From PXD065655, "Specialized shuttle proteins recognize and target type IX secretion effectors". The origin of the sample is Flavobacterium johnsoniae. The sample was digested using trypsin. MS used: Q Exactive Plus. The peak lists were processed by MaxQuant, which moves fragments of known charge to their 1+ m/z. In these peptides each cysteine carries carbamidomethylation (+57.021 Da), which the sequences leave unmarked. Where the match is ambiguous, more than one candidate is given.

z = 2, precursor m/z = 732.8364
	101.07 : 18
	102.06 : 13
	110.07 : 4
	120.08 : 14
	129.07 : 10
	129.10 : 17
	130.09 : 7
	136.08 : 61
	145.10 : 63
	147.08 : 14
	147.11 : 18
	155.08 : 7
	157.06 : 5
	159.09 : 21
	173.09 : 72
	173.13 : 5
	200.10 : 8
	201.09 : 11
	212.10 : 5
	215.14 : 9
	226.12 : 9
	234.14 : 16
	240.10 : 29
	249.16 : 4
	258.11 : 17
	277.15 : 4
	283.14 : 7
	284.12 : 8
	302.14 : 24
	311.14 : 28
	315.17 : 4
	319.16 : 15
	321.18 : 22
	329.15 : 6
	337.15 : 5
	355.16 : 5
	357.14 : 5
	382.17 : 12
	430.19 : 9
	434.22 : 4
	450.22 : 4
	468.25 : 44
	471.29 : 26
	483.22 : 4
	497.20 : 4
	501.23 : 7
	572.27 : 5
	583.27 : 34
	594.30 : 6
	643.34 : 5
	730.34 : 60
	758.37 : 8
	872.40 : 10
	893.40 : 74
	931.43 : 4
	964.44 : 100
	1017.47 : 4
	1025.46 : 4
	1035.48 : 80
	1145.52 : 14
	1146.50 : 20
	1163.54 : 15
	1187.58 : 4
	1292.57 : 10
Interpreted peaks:
101.07,Imm-Q
102.06,Imm-E
120.08,Imm-F
129.10,y1-H2O+
130.09,y1-NH3+
136.08,Imm-Y
145.10,a2+
147.11,y1+
155.08,b2-H2O+
173.09,b2+
200.10,internal-QA
201.09,internal-AE
234.14,y2+
240.10,internal-EQ-H2O
258.11,internal-EQ
284.12,b3-H2O+
302.14,b3+
311.14,internal-AEQ-H2O
321.18,y3+
329.15,internal-AEQ
430.19,b4+
468.25,y4+
483.22,b5-H2O+
497.20,internal-AYFD
501.23,b5+
572.27,b6+
583.27,y5+
730.34,y6+
893.40,y7+
964.44,y8+
1017.47,y9-H2O+
1035.48,y9+
1145.52,y10-H2O+
1146.50,y10-NH3+
1163.54,y10+
1292.57,y11+
Best hit: TAEQAAYFDFSSK
Probability correct: 99%
Theoretical neutral mass: 1463.6569 Da
Matched intensity: 81%
Cleavages seen: 11 of 12
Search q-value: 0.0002
Taxon: Flavobacterium johnsoniae
Measured neutral mass: 1463.658 Da
Order taken from the database: T1-A2